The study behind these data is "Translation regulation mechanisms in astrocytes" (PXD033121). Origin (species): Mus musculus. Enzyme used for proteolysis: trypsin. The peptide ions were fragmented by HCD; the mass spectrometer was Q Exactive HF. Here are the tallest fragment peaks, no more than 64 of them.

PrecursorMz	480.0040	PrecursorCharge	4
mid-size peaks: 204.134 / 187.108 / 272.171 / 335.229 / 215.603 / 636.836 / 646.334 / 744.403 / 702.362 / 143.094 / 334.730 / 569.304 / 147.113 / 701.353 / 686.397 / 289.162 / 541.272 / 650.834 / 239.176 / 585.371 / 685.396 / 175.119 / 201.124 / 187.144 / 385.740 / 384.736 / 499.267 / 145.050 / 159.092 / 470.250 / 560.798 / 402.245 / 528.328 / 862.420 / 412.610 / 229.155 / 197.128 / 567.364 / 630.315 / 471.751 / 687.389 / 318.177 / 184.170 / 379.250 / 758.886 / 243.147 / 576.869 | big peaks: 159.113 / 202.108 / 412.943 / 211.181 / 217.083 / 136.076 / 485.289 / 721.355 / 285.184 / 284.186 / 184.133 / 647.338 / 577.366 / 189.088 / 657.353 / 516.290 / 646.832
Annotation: y1 = 175.12 | y2 = 289.16 | y3 = 402.25 | y4 = 516.29 | b4 = 541.27 | b7 2+ = 470.25 | b9 2+ = 569.30 | b10 2+ = 650.83 | b11 2+ = 701.35 | y4-NH3 = 499.27 | b9-NH3 2+ = 560.80 | immonium Y = 136.08
First choice: (+42.01)-RNLDIERPTYTNLNR
Confidence: 75%
Other possibilities: something else, 25%
Observed mass: 1915.987 Da